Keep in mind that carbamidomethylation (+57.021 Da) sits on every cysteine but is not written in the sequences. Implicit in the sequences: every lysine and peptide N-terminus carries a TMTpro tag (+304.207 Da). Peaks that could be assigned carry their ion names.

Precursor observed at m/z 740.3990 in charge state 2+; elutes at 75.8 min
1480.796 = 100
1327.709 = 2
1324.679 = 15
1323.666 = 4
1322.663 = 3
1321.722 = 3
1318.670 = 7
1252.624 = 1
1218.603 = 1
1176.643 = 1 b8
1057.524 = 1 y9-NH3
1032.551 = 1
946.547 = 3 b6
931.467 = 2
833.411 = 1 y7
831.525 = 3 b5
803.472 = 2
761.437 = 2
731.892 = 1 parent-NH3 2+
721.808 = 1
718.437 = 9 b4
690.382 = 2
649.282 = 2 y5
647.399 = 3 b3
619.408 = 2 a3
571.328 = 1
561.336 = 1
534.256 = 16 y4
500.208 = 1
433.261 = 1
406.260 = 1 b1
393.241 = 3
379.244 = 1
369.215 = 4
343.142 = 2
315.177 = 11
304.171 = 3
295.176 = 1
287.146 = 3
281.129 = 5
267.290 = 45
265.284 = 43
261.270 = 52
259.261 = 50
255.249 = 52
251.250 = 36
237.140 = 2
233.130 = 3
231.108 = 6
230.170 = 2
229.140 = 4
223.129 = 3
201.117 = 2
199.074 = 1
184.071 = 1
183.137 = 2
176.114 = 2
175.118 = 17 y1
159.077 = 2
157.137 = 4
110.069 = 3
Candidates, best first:
#1 TQLAIDTEER, 90%
Mods: only the fixed ones; Theoretical neutral mass: 1478.7901 Da; Precursor mass error: -4.5 ppm; Bond coverage: 7 of 9; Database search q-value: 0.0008; Precursor neutral mass: 1478.783 Da; Order not fixed by the main ion series: Q2-L3, T7-E8

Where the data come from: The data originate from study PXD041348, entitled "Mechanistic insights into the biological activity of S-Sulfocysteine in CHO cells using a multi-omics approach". The sample is from Cricetulus griseus. Proteins were subjected to digestion with trypsin. Acquisition was done on timsTOF Pro.